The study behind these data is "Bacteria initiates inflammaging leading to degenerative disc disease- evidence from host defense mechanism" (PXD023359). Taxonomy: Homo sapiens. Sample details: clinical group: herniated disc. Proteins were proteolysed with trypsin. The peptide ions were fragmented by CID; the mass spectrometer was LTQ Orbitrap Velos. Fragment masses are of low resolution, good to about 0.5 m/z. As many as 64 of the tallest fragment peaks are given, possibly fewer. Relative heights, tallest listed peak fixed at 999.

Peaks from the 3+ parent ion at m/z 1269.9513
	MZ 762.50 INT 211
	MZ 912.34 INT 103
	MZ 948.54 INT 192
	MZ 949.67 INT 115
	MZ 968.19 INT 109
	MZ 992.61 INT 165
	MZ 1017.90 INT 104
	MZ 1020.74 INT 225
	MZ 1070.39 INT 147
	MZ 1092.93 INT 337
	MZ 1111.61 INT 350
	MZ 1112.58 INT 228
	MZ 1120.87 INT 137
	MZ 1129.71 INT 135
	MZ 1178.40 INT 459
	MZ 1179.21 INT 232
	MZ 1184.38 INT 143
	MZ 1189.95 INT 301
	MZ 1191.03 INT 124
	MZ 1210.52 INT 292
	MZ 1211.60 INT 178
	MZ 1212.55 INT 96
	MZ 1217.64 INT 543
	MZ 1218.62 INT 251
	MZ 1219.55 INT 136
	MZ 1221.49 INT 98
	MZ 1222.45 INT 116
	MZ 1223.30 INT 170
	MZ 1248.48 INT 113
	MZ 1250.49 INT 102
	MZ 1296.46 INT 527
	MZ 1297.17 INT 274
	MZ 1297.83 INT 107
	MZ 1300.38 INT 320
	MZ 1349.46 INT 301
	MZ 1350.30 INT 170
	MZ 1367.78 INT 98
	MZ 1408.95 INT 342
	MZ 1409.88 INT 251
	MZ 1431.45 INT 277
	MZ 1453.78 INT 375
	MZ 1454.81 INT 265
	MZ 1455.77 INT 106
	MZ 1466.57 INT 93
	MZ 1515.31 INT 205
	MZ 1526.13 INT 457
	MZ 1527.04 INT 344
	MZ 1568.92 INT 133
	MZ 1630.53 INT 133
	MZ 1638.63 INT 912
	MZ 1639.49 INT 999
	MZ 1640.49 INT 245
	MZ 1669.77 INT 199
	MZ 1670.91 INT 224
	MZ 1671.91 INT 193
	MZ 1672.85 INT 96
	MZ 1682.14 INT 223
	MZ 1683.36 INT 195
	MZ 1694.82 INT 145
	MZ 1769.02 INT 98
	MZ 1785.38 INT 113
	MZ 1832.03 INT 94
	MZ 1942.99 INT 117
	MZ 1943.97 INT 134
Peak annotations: {"1638.63": "y29++", "1217.64": "b11", "1296.46": "y23++", "1178.40": "b21++", "1526.13": "y27++", "1453.78": "y13", "1111.61": "y9", "1408.95": "y25++", "1092.93": "y29+++", "1349.46": "b25++", "1189.95": "y31+++", "1210.52": "y10", "1454.81": "y13 isotope", "1218.62": "b11 isotope", "1112.58": "y9 isotope", "1020.74": "b18++", "1670.91": "y15 isotope", "1682.14": "b31++", "762.50": "y6", "1669.77": "y15", "948.54": "y8", "1211.60": "y10 isotope", "992.61": "b9", "1070.39": "b19++", "1120.87": "b20++", "1943.97": "y17 isotope", "1568.92": "y14", "1942.99": "y17", "949.67": "y8 isotope", "1017.90": "y27+++", "1250.49": "b23++", "1769.02": "y16", "1221.49": "b22++ or b33+++"}
Peptide matches:
* AAVYQPQPHPQPPPYGHC[Propionamide]VTDSGVVYSVGMQWLK (85%)
Modified residues: propionamide on C18; Elemental formula: C174H255N45O48S2; Calculated monoisotopic mass: 3806.8338 Da; Precursor mass error: -0.4 ppm; Matched intensity: 60%; Bond coverage: 16 of 33; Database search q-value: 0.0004; Protein: Fibronectin (FN1, P02751); Measured neutral mass: 3806.832 Da; Order taken from the database: A1-V3, Y4-Q5, P6-Q7, P8-H9, P10-Q11, P12-H17, S22-G23, S27-V28, G29-Q31, W32-K34